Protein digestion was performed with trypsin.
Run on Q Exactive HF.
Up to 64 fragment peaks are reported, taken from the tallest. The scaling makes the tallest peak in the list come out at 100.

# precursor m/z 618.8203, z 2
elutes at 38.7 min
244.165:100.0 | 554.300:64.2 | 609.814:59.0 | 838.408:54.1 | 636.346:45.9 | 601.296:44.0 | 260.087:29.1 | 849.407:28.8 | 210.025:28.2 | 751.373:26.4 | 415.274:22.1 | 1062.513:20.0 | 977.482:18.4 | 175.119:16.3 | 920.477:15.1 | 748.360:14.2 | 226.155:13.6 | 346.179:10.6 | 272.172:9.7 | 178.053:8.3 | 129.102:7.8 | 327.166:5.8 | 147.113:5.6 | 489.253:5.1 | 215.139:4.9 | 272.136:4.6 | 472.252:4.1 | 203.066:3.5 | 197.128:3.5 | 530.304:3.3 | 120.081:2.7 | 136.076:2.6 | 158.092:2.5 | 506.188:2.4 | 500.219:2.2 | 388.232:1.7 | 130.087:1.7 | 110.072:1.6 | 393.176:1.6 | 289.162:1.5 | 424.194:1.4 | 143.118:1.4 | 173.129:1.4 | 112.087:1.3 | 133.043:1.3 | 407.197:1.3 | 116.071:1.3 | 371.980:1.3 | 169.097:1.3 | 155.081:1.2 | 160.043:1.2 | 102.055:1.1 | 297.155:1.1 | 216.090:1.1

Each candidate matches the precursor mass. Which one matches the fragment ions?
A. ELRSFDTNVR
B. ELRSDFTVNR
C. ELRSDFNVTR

B

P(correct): 99%
Peaks accounted for: {"y9^2": 554.300, "prec-H2O^2": 609.814, "y7": 838.408, "y5": 636.346, "b5": 601.296, "b7": 849.407, "y6": 751.373, "b9": 1062.513, "y8-NH3": 977.482, "y1": 175.119, "b6": 748.360, "y8-NH3^2": 489.253, "a2": 215.139, "y2-NH3": 272.136, "y4-NH3": 472.252, "int SD": 203.066, "immonium F": 120.081, "y1-NH3": 158.092, "y3": 388.232, "y2": 289.162, "immonium R-NH3": 112.087, "a1": 102.055}